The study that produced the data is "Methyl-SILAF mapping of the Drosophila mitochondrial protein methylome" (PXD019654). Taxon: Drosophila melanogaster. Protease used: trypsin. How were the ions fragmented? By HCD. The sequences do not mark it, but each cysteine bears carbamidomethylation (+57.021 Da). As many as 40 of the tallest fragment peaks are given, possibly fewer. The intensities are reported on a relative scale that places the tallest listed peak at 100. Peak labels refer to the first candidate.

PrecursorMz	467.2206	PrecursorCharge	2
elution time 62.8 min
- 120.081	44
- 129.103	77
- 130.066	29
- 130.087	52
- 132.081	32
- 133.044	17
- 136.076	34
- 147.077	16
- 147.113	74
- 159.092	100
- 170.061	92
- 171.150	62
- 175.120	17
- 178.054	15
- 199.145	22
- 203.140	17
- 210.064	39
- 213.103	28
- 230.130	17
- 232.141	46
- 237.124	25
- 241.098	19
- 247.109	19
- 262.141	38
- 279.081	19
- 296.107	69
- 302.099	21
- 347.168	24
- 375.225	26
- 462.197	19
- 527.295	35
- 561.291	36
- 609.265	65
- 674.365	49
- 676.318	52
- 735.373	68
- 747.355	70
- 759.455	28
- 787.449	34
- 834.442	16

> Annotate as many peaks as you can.
y1 +K	147.113
y2 +D	262.141
y3 +I	375.225
y5 +GE	561.291
y6 +D	676.318
y7 +A	747.355
y1-H2O	129.103
y1-NH3	130.087
a2	230.130
int(DGE)	302.099
immonium W	159.092

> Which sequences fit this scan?
WADGEIDK
Est. probability: 99%